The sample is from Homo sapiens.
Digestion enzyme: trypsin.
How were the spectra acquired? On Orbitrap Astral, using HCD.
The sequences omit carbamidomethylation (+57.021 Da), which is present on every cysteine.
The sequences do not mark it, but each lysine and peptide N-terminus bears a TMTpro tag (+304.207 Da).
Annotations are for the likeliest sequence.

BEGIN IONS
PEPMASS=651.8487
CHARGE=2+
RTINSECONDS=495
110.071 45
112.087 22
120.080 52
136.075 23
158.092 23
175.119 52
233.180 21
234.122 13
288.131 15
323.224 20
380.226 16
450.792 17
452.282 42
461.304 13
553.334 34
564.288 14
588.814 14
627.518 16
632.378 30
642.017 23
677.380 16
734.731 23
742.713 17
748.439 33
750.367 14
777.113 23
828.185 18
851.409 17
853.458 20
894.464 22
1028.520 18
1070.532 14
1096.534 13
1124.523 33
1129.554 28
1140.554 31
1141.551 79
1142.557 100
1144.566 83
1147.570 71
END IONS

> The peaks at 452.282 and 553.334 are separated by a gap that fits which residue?
The spacing comes out at 101.052. That corresponds to threonine (T), residue mass 101.048.

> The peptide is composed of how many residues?
7 amino acid residues.

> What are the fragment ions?
ion	m/z
imm F	120.080
y1	175.119
b1	452.282
b2	553.334
y1-NH3	158.092
imm R-NH3	112.087
b4	853.458
y6	851.409
y4	564.288
y5	750.367

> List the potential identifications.
#1 FTWNFQR [very high]